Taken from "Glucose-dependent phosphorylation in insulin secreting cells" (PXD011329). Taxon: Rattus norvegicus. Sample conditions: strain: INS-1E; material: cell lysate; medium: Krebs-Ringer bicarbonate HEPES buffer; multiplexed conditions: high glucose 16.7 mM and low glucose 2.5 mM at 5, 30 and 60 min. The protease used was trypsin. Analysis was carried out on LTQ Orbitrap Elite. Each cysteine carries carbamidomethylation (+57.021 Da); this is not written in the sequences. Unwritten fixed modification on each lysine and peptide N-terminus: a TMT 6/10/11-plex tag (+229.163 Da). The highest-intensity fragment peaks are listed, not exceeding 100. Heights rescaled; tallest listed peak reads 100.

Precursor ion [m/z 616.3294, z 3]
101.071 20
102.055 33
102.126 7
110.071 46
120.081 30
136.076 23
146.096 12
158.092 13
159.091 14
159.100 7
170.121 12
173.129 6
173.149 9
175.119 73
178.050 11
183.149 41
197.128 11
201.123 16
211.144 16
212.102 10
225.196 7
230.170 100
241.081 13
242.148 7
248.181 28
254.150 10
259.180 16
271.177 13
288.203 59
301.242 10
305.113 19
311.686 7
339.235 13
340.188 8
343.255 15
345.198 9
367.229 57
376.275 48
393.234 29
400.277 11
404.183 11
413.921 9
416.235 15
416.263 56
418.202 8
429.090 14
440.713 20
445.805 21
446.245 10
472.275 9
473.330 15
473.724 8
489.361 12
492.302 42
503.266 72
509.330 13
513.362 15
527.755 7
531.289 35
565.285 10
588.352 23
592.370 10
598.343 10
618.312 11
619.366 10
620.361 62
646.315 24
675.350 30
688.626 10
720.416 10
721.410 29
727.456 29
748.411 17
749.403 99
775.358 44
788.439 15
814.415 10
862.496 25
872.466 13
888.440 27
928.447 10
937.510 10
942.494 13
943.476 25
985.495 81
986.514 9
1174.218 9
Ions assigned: Imm-Q (101.071), Imm-E (102.055), Imm-Y (136.076), y1-NH3 (158.092), y1 (175.119), cleaved tag (230.170), internal GAL (242.148), y2-NH3 (271.177), y2 (288.203), internal ELP (340.188), b1 (393.234), y4 (416.263), b2 (492.302), y5 (531.289), a3 (592.370), b3 (620.361), y6 (646.315), a4 (721.410), b4 (749.403), y7 (775.358), b5 (862.496), y8 (888.440), y9 (985.495)
Plausible peptides:
1) YVQELPLEDDGALR (99%)
Elemental formula: C79[13C]4H132N19[15N]O27 | Calculated monoisotopic mass: 1845.9675 Da | Explained intensity: 47% | Bond coverage: 12 of 13 | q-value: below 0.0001 | Protein: von Willebrand factor A domain-containing protein 5A (Vwa5al1, D4A1U8) | Position in protein: 246-259 | Neutral mass: 1845.966 Da